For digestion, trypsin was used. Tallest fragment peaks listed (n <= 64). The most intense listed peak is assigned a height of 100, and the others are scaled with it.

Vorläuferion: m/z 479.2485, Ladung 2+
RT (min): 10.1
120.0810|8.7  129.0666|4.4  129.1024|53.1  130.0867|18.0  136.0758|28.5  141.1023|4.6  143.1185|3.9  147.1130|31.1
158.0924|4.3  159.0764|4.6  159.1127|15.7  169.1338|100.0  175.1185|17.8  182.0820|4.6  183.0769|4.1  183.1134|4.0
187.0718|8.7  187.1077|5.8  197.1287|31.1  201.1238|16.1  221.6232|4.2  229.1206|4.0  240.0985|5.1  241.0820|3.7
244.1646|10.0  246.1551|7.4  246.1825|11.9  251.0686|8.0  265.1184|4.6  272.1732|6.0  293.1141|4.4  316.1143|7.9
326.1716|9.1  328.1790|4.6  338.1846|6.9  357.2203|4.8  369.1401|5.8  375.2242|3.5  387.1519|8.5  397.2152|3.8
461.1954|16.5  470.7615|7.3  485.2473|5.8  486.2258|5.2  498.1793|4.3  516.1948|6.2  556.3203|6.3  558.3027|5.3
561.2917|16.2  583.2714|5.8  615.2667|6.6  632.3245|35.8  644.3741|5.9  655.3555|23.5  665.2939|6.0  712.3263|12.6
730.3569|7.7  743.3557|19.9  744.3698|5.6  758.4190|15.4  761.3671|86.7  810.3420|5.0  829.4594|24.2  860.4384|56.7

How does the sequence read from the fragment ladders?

Taking the precursor at m/z 479.2485 with its charge of 2+, we get a neutral mass of 956.482 Da.

y series read C-terminus first; origin at water plus a proton (19.018):
y1 147.1130: +128.0952 = K
y2 246.1825: +99.0695 = V
y3 375.2242: +129.0417 = E
y? 561.2917: +186.0675 = maybe W, or A + D, or E + G; order not shown
y? 632.3245: +71.0328 = A
y? 761.3671: +129.0426 = E
y? 860.4384: +99.0713 = V
Final y -> MH+: 97.05 = P

Start at 1.007 (a proton) and follow the b series from the N-terminus:
b2 197.1287: +196.1214 = maybe P + V; order not shown
b3 326.1716: +129.0429 = E
b4 397.2152: +71.0436 = A
b6 583.2714: +186.0562 = maybe A + D, or E + G; order not shown
b7 712.3263: +129.0549 = E
Whole peptide (MH+, less water) minus the last b ion: 227.15 = maybe A + R, or K + V; order not shown

These singly charged ions give only part of the sequence: PVEA[186.0562]EVK.

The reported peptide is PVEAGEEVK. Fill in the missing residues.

- GE: calculated 186.064, observed 186.0562
Peptide mass: 956.481 Da (calculated).

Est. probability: 99%
Peak annotations: a2 (169.1338), y7 (761.3671), y8 (860.4384), y1-H2O (129.1024), y6 (632.3245), y1 (147.1130), b2 (197.1287), y7-H2O (743.3557), y1-NH3 (130.0867), y5 (561.2917), internal-VE-CO (201.1238), b7 (712.3263), y2 (246.1825), b3 (326.1716), internal-GE (187.0718), internal-EAGE (387.1519), internal-GEE (316.1143), b6 (583.2714), internal-GE-CO (159.0764), internal-AG (129.0666), internal-VE (229.1206), b4 (397.2152), y3 (375.2242)